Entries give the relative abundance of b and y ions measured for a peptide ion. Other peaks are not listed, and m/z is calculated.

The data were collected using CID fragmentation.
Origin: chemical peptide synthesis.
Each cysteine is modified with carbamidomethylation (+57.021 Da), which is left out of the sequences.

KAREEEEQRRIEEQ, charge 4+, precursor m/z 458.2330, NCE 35
567.94 = 100.0% [y13³⁺]
479.76 = 26.3% [y7²⁺]
544.26 = 10.0% [y12³⁺]
544.28 = 10.0% [y8²⁺]
436.71 = 8.6% [b7²⁺]
518.94 = 4.2% [b12³⁺]
673.32 = 3.1% [y10²⁺]
438.23 = 2.6% [b10³⁺]
518.25 = 2.1% [y4]
656.84 = 2.0% [b10²⁺]
674.35 = 1.8% [y5]
147.08 = 1.3% [y1]
415.73 = 1.2% [y6²⁺]
372.19 = 1.0% [b6²⁺]
578.79 = 0.6% [b9²⁺]
492.23 = 0.6% [y11³⁺]
276.12 = 0.6% [y2]
737.84 = 0.6% [y11²⁺]
307.67 = 0.3% [b5²⁺]
614.33 = 0.3% [b5]
386.20 = 0.2% [b9³⁺]
334.16 = 0.2% [b8³⁺]
485.28 = 0.2% [b4]
743.37 = 0.2% [b6]
500.74 = 0.2% [b8²⁺]
872.41 = 0.1% [b7]
243.15 = 0.1% [b4²⁺]
713.38 = 0.1% [b11²⁺]
1000.47 = 0.1% [b8]
851.41 = 0.1% [y13²⁺]
356.24 = 0.1% [b3]
320.17 = 0.1% [y7³⁺]
248.46 = 0.1% [b6³⁺]
200.14 = 0.1% [b2]
958.51 = 0.1% [y7]
830.45 = 0.1% [y6]
1312.67 = 0.1% [b10]
475.92 = 0.1% [b11³⁺]
842.42 = 0.1% [b13²⁺]
1156.57 = 0.1% [b9]

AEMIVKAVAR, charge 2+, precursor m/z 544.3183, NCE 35
444.28 = 100.0% [y8²⁺]
643.42 = 98.9% [y6]
445.21 = 56.9% [b4]
416.26 = 42.6% [y4]
332.13 = 30.3% [b3]
756.51 = 27.5% [y7]
887.55 = 17.4% [y8]
201.09 = 14.6% [b2]
508.80 = 12.4% [y9²⁺]
378.76 = 11.3% [y7²⁺]
345.22 = 9.2% [y3]
743.41 = 5.0% [b7]
175.12 = 4.8% [y1]
322.22 = 4.8% [y6²⁺]
246.16 = 4.7% [y2]
913.52 = 4.0% [b9]
842.48 = 3.6% [b8]
272.68 = 2.3% [y5²⁺]
672.37 = 0.9% [b6]
457.26 = 0.4% [b9²⁺]
372.21 = 0.3% [b7²⁺]
1016.59 = 0.2% [y9]
544.28 = 0.1% [b5]
544.36 = 0.1% [y5]

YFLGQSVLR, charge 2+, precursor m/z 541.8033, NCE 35
772.47 = 100.0% [y7]
659.38 = 54.7% [y6]
311.14 = 47.6% [b2]
424.22 = 13.4% [b3]
474.30 = 12.6% [y4]
386.74 = 9.0% [y7²⁺]
387.27 = 9.0% [y3]
602.36 = 7.2% [y5]
609.30 = 5.2% [b5]
288.20 = 4.0% [y2]
460.27 = 3.1% [y8²⁺]
908.49 = 3.0% [b8]
481.24 = 2.5% [b4]
919.54 = 2.3% [y8]
175.12 = 2.1% [y1]
795.40 = 1.6% [b7]
696.34 = 1.1% [b6]
301.68 = 0.2% [y5²⁺]
330.20 = 0.1% [y6²⁺]

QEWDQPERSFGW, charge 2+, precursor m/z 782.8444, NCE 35
878.42 = 100.0% [y7]
652.29 = 29.6% [b10²⁺]
652.32 = 29.6% [y5]
680.80 = 22.5% [b11²⁺]
1006.47 = 19.4% [y8]
687.27 = 16.0% [b5]
559.21 = 13.8% [b4]
262.12 = 12.7% [y2]
1121.50 = 12.2% [y9]
1307.58 = 10.3% [y10]
654.29 = 10.2% [y10²⁺]
496.22 = 9.5% [y4]
1303.57 = 7.8% [b10]
1069.47 = 5.9% [b8]
561.25 = 5.4% [y9²⁺]
444.19 = 4.8% [b3]
409.19 = 4.6% [y3]
1156.50 = 3.9% [b9]
258.11 = 3.6% [b2]
718.82 = 3.4% [y11²⁺]
1360.59 = 2.9% [b11]
578.75 = 2.8% [b9²⁺]
913.37 = 1.8% [b7]
503.74 = 1.4% [y8²⁺]
391.19 = 0.7% [y6²⁺]
535.24 = 0.5% [b8²⁺]
1436.62 = 0.4% [y11]

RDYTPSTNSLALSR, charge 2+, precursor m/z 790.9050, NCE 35
1045.56 = 100.0% [y10]
760.43 = 88.6% [y7]
1309.67 = 81.2% [y12]
1206.57 = 41.8% [b11]
1424.70 = 36.9% [y13]
536.25 = 36.4% [b4]
272.14 = 30.2% [b2]
1406.69 = 28.9% [b13]
1146.61 = 25.8% [y11]
1319.66 = 24.8% [b12]
1135.54 = 24.3% [b10]
1022.45 = 19.0% [b9]
559.36 = 18.3% [y5]
646.39 = 15.8% [y6]
511.73 = 14.7% [b9²⁺]
935.42 = 11.8% [b8]
861.48 = 11.1% [y8]
446.27 = 10.7% [y4]
720.33 = 10.1% [b6]
948.51 = 9.6% [y9]
435.20 = 9.1% [b3]
821.38 = 7.9% [b7]
568.27 = 6.2% [b10²⁺]
603.79 = 5.4% [b11²⁺]
375.24 = 4.9% [y3]
262.15 = 4.3% [y2]
523.29 = 4.1% [y10²⁺]
660.33 = 3.6% [b12²⁺]
474.76 = 3.1% [y9²⁺]
633.30 = 2.4% [b5]
411.19 = 1.8% [b7²⁺]
468.21 = 1.6% [b8²⁺]
712.85 = 1.5% [y13²⁺]
655.34 = 1.2% [y12²⁺]
431.24 = 1.2% [y8²⁺]

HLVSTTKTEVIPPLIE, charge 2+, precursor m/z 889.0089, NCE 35
1209.68 = 100.0% [b11]
568.33 = 86.1% [y5]
815.48 = 51.9% [b15²⁺]
758.94 = 24.5% [b14²⁺]
639.35 = 24.1% [b6]
681.42 = 7.6% [y6]
1096.60 = 7.0% [b10]
702.40 = 5.6% [b13²⁺]
1526.87 = 4.2% [y14]
767.44 = 3.4% [b7]
1427.80 = 3.3% [y13]
471.28 = 3.3% [y4]
538.30 = 2.4% [b5]
1306.74 = 2.4% [b12]
714.40 = 2.2% [y13²⁺]
997.53 = 1.8% [b9]
780.49 = 1.7% [y7]
1010.58 = 1.6% [y9]
653.87 = 1.6% [b12²⁺]
1239.72 = 1.5% [y11]
868.49 = 1.5% [b8]
1138.67 = 1.4% [y10]
350.22 = 1.1% [b3]
1516.87 = 0.9% [b14]
605.35 = 0.9% [b11²⁺]
437.25 = 0.9% [b4]
1340.77 = 0.7% [y12]
499.27 = 0.7% [b9²⁺]
374.23 = 0.7% [y3]
261.14 = 0.6% [y2]
620.36 = 0.5% [y11²⁺]
1403.79 = 0.5% [b13]
251.15 = 0.3% [b2]
1639.95 = 0.2% [y15]
909.53 = 0.2% [y8]

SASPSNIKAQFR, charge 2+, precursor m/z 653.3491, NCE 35
530.80 = 100.0% [y9²⁺]
574.31 = 61.5% [y10²⁺]
521.28 = 22.3% [y4]
1060.59 = 14.1% [y9]
566.29 = 9.4% [b11²⁺]
649.38 = 7.1% [y5]
762.46 = 6.8% [y6]
482.27 = 5.8% [y8²⁺]
450.25 = 5.7% [y3]
343.16 = 5.7% [b4]
876.51 = 5.1% [y7]
963.54 = 4.5% [y8]
609.83 = 3.9% [y11²⁺]
856.45 = 3.0% [b9]
322.19 = 2.7% [y2]
984.51 = 2.3% [b10]
1147.62 = 2.2% [y10]
1131.58 = 1.6% [b11]
246.11 = 1.5% [b3]
544.24 = 1.5% [b6]
430.19 = 1.0% [b5]
657.32 = 0.9% [b7]
785.42 = 0.8% [b8]
393.21 = 0.3% [b8²⁺]
381.73 = 0.1% [y6²⁺]
1218.66 = 0.1% [y11]

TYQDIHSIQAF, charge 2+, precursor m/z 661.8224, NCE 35
579.28 = 100.0% [b10²⁺]
1086.52 = 37.3% [b9]
543.76 = 33.0% [b9²⁺]
958.46 = 22.5% [b8]
237.12 = 19.4% [y2]
565.30 = 15.9% [y5]
1058.53 = 9.2% [y9]
529.77 = 8.9% [y9²⁺]
702.36 = 8.4% [y6]
365.18 = 7.7% [y3]
930.47 = 7.0% [y8]
1157.56 = 7.0% [b10]
758.35 = 5.4% [b6]
621.29 = 4.8% [b5]
265.12 = 4.2% [b2]
479.74 = 3.8% [b8²⁺]
508.20 = 3.4% [b4]
465.74 = 3.1% [y8²⁺]
815.44 = 2.5% [y7]
393.18 = 2.2% [b3]
845.38 = 1.6% [b7]
478.27 = 1.4% [y4]
611.30 = 0.9% [y10²⁺]
423.19 = 0.4% [b7²⁺]
408.22 = 0.2% [y7²⁺]
351.68 = 0.1% [y6²⁺]
1221.59 = 0.1% [y10]